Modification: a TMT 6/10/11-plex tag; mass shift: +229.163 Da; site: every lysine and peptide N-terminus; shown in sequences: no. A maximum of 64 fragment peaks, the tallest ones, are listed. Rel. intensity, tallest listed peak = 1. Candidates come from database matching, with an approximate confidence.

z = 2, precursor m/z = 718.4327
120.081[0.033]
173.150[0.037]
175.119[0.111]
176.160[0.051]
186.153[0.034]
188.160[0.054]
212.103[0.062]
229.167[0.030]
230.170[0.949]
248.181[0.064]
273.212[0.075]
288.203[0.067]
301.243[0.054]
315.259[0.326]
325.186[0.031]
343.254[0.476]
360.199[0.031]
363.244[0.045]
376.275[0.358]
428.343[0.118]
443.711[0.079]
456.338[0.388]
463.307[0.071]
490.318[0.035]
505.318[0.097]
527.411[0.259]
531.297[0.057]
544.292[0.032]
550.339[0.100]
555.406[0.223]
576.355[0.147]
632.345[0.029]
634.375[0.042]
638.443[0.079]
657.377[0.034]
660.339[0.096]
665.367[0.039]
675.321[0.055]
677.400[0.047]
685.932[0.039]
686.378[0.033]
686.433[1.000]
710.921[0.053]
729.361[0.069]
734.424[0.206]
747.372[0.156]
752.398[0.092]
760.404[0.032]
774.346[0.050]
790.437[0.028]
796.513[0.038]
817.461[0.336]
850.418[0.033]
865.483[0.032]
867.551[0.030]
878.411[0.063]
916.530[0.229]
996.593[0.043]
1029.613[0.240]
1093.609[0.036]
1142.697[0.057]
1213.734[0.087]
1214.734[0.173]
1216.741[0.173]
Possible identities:
1. IIVM[+15.9949]GTAEK - high
Calculated monoisotopic mass: 1434.8522 Da
Intensity explained: 68%
Bonds covered: 8 of 8
Protein match: RE28319p (FipoQ, Q8IGU5)
Residues: 448-456
Order taken from the database: none
Peak annotations: 376.275 is y1; 505.318 is y2; 576.355 is y3; 677.400 is y4; 734.424 is y5; 1093.609 is y8; 343.254 is b1; 456.338 is b2; 555.406 is b3; 817.461 is y6-CH4SO; 916.530 is y7-CH4SO; 1029.613 is y8-CH4SO; 638.443 is b4-CH4SO; 796.513 is b6-CH4SO; 867.551 is b7-CH4SO; 996.593 is b8-CH4SO; 315.259 is a1; 428.343 is a2; 527.411 is a3; 686.433 is prec-CH4SO(2+); 230.170 is whole tag

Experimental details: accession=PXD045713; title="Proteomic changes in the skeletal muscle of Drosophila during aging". Sample from Drosophila melanogaster. Sample conditions: run type: fraction series; strain: w1118; material: thorax (skeletal muscle), male; mixed conditions: age 1 week and 8 weeks; fraction: 10. Cleavage enzyme: trypsin. Instrument and fragmentation method: Orbitrap Fusion, HCD.